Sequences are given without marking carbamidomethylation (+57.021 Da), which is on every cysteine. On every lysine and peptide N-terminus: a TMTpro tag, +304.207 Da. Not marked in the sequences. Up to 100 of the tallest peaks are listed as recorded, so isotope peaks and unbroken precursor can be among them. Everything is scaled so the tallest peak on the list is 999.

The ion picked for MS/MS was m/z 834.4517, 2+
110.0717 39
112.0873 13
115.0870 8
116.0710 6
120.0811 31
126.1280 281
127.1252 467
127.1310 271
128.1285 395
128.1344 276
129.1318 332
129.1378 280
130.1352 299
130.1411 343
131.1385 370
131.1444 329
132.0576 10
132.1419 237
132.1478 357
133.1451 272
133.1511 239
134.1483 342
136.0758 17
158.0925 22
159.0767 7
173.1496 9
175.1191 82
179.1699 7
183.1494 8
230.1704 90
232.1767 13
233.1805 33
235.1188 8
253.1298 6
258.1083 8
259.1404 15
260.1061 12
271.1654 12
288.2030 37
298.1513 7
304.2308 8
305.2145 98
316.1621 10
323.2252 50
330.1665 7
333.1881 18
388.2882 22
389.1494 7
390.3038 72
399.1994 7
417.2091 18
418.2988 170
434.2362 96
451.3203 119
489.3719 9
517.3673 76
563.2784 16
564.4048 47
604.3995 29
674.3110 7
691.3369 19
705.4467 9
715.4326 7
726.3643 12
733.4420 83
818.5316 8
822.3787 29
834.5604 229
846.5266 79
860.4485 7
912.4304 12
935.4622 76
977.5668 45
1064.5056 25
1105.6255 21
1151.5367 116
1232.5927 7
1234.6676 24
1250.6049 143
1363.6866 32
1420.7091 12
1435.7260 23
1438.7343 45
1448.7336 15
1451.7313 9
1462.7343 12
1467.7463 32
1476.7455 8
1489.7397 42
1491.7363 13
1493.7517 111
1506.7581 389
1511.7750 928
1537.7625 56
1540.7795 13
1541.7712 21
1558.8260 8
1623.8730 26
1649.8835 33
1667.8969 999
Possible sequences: {"LVSEIMQETGTR": "99%"}
Mods: only the fixed ones; Molecular formula: C64[13C]7H123N17[15N]2O24S; Calculated mass: 1666.8885 Da; Bond coverage: 10 of 11; Protein: Vigilin (HDLBP, A0A9F3W0T1); Location: 242-253; Species: Python bivittatus; Neutral mass: 1666.889 Da
What each peak is:
112.0873,immonium R-NH3
126.1280,tag reporter
127.1252,tag reporter
127.1310,tag reporter
128.1285,tag reporter
128.1344,tag reporter
129.1318,tag reporter
129.1378,tag reporter
130.1352,tag reporter
130.1411,tag reporter
131.1385,tag reporter
131.1444,tag reporter
132.1419,tag reporter
132.1478,tag reporter
133.1451,tag reporter
133.1511,tag reporter
134.1483,tag reporter
158.0925,y1-NH3
175.1191,y1
259.1404,y2-NH3
305.2145,whole tag
316.1621,y3-NH3
330.1665,internal-SEI
333.1881,y3
389.1494,internal-MQE
390.3038,a1
417.2091,y4-NH3
418.2988,b1
434.2362,y4
489.3719,a2
517.3673,b2
563.2784,y5
604.3995,b3
674.3110,y6-NH3
691.3369,y6
705.4467,a4
715.4326,b4-H2O
733.4420,b4
818.5316,a5
822.3787,y7
846.5266,b5
935.4622,y8
977.5668,b6
1064.5056,y9
1105.6255,b7
1151.5367,y10
1232.5927,y11-H2O
1234.6676,b8
1250.6049,y11
1476.7455,b11-NH3
1667.8969,prec

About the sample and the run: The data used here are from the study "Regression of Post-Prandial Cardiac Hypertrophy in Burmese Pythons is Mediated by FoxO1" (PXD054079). This one is from Python bivittatus. Recorded for this sample: material: heart ventricle tissue; mixed: pooled feeding timepoints (TMT multiplex). Protease used: trypsin. MS used: Q Exactive HF-X. Charge deconvolution was applied to those fragments whose charge was readable.